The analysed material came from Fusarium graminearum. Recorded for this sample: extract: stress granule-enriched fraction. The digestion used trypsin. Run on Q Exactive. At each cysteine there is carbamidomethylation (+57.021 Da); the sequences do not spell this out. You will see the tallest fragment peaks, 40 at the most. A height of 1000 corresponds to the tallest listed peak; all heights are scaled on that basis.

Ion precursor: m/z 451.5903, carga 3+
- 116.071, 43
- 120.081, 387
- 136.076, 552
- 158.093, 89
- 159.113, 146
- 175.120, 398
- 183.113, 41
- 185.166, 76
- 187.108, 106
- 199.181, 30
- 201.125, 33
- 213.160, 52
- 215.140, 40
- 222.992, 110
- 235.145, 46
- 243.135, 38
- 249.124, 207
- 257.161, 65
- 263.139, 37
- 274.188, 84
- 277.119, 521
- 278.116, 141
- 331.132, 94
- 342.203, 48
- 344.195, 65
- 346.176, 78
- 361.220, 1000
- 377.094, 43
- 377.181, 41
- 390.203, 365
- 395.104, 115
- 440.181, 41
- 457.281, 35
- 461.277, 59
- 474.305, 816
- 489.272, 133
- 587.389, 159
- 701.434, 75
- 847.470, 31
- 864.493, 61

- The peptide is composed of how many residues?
  11 amino acid residues.

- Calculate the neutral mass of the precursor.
  1351.749 Da. Working: subtract the proton mass 1.00728 from the m/z, then multiply by 3.

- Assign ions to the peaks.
  175.120: y1 +R | 274.188: y2 +V | 361.220: y3 +S | 474.305: y4 +L | 587.389: y5 +L | 701.434: y6 +N | 864.493: y7 +Y | 277.119: b2 +FE | 390.203: b3 +I | 489.272: b4 +V | 158.093: y1-NH3 | 257.161: y2-NH3 | 344.195: y3-NH3 | 457.281: y4-NH3 | 847.470: y7-NH3 | 249.124: a2 | 461.277: a4 | 159.113: internal SV-CO | 183.113: internal LS-H2O | 185.166: internal IV-CO | 187.108: internal SV | 201.125: internal LS | 213.160: internal IV | 215.140: internal EI-CO | 235.145: internal VY-CO | 243.135: internal EI | 263.139: internal VY | 278.116: internal YN | 342.203: internal EIV | 377.181: internal VYN | 120.081: F immonium | 136.076: Y immonium

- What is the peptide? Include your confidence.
  1. FEIVYNLLSVR, very high, 99%

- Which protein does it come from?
  NADH:ubiquinone oxidoreductase 30kDa subunit domain-containing protein (FUG_LOCUS306178, A0A2H3H451, Gibberella zeae), residues 146 to 156.

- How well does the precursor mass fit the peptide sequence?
  Since the calculated m/z is 451.5906, the error works out to -0.7 ppm.

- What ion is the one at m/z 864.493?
  The annotation at m/z 864.493 is y7, which stands for the last 7 residues (YNLLSVR), charge 1+.

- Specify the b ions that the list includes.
  b2, b3 and b4.